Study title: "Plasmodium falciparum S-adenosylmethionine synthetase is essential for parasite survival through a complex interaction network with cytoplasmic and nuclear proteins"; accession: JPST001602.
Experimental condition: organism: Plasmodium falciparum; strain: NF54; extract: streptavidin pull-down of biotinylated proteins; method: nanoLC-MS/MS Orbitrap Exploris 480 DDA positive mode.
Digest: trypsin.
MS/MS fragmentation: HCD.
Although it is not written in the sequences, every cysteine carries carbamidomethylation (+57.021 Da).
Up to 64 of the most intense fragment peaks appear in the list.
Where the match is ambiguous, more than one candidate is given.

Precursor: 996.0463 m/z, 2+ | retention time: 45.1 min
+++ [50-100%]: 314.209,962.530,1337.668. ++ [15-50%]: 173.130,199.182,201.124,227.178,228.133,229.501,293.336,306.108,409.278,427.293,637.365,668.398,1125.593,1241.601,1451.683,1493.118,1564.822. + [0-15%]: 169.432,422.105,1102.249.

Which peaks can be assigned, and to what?
637.365 (y5), 962.530 (y8 +PLD), 1125.593 (y9 +Y), 1337.668 (y11 +PD), 201.124 (b2 +TV), 314.209 (b3 +I), 427.293 (b4 +L), 409.278 (b4-H2O), 173.130 (a2), 199.182 (int. IL-CO), 227.178 (int. IL), 228.133 (int. LN)

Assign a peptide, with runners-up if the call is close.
{"TVILLNPDYPLDTFLEK": "confident, 99%"}

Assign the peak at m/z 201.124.
Peak m/z 201.124 -> b2: the first 2 residues (TV), charge 1+.

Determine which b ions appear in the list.
b2, b3 and b4.

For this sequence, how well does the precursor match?
Against the calculated m/z of 996.0404, the error is +5.9 ppm.